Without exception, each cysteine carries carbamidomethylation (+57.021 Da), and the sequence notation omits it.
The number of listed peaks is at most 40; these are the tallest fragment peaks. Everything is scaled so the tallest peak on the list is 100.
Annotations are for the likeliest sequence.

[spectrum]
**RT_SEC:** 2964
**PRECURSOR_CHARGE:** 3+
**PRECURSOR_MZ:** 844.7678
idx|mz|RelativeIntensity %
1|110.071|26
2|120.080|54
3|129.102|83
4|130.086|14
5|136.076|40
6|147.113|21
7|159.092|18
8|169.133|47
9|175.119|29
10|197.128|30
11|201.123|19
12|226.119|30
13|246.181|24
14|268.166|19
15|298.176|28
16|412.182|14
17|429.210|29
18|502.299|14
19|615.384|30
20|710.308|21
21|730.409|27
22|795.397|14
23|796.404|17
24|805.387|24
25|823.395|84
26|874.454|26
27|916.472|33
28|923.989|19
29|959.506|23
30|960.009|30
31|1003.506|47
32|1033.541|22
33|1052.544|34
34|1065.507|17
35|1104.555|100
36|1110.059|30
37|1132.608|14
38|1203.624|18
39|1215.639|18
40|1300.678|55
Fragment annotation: {"120.080": "immonium F", "129.102": "y1-H2O", "130.086": "y1-NH3", "147.113": "y1", "159.092": "immonium W", "246.181": "y2", "412.182": "b4-NH3", "429.210": "b4", "874.454": "y16++", "923.989": "y17++", "959.506": "y18++", "960.009": "y18++ M+1", "1052.544": "y19++", "1110.059": "y20++"}
Interpretation: ANKDWAVSDQIRDALAEAGFQVK
Reliability: very likely
Mods: none; Elemental formula: C111H174N32O36; Theoretical neutral mass: 2531.2769 Da; Share of listed intensity explained: 34%; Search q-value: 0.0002; Protein: Cysteine--tRNA ligase (cysS, A0A2D3LIE1); Location: 461-483; Order not shown by the fragments: A1-K3, S8-Q21

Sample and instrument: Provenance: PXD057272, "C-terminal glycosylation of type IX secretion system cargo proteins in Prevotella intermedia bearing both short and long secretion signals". Species of origin: Prevotella intermedia ATCC 25611 = DSM 20706. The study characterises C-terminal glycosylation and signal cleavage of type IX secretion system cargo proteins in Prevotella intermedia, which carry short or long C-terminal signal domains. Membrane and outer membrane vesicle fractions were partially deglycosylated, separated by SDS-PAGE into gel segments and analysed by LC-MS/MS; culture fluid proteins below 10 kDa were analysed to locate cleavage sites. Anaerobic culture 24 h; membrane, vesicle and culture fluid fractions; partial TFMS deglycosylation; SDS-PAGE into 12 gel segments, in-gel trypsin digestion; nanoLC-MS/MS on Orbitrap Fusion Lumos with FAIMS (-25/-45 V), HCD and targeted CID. Proteins were subjected to digestion with trypsin. MS instrument: Orbitrap Fusion Lumos.